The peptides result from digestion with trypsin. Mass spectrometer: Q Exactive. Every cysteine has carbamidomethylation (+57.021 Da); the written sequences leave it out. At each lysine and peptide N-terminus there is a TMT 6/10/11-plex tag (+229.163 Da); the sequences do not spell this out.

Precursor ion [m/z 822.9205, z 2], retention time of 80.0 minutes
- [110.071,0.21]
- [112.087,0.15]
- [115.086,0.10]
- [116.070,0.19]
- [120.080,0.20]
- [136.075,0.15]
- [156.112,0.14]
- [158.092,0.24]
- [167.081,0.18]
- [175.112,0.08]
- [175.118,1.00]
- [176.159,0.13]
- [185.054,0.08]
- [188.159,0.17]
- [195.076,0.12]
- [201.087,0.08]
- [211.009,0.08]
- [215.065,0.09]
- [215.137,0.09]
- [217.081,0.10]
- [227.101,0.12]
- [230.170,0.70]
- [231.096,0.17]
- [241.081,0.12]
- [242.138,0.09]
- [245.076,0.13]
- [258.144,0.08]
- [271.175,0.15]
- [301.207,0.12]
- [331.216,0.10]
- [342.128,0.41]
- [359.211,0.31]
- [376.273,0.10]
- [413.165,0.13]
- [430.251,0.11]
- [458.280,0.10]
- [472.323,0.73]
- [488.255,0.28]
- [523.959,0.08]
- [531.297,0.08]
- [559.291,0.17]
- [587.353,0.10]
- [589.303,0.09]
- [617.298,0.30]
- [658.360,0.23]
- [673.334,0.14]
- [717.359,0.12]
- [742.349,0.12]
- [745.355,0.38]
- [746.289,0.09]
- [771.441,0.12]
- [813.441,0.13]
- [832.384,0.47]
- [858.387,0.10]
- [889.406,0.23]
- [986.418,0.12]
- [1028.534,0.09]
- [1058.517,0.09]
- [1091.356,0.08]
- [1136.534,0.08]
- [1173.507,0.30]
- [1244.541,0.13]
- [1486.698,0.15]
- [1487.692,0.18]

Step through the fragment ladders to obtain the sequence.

The 2+ precursor at m/z 822.9205 corresponds to a neutral mass of 1643.826 Da.

y series from the C-terminal end, starting value H2O + H+ (19.018):
y1 175.118: +156.100 = R
y ion 472.323: +297.205 = a gap (residues unknown)
y ion 587.353: +115.030 = D
y ion 813.441: +226.088 = possibly E + P
y ion 1028.534: +215.093 = possibly N + T, or Q + S
Subtracting the last y ion from MH+: 616.30 = a gap (residues unknown)

We read the b series from the N-terminus, starting from a proton (1.007):
b1 359.211: +358.204 = E with the terminal +229.16
b2 488.255: +129.044 = E
b3 617.298: +129.043 = E
b4 745.355: +128.057 = Q
b5 832.384: +87.029 = S
b ion 1173.507: +341.123 = a gap (residues unknown)
b ion 1244.541: +71.034 = A
Difference between MH+ less water and the last b ion: 382.28 = a gap (residues unknown)

Across the two ladders, b 1244.541 to the complement of y 175.118: 226.18 = possibly L/I + L/I

Together the steps give EEEQS{226.088}DA{226.18}R, with each open stretch written as its mass.

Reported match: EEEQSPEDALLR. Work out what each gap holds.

PE weighs 226.095, for the gap of 226.088.
LL weighs 226.168, for the gap of 226.18.
Its calculated mass is 1643.821 Da, and the precursor gives 1643.826.

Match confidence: confident
Peak labels:
y1: 175.118
y4: 472.323
y5: 587.353
y7: 813.441
y9: 1028.534
b1: 359.211
b2: 488.255
b3: 617.298
b4: 745.355
b5: 832.384
b8: 1173.507
b9: 1244.541
y1-NH3: 158.092
y2-NH3: 271.175
a1: 331.216
a3: 589.303
a4: 717.359
internal-ED-CO: 217.081
internal-PE: 227.101
internal-ED: 245.076
internal-PED: 342.128
internal-PEDA: 413.165
immonium R-NH3: 112.087
whole tag: 230.170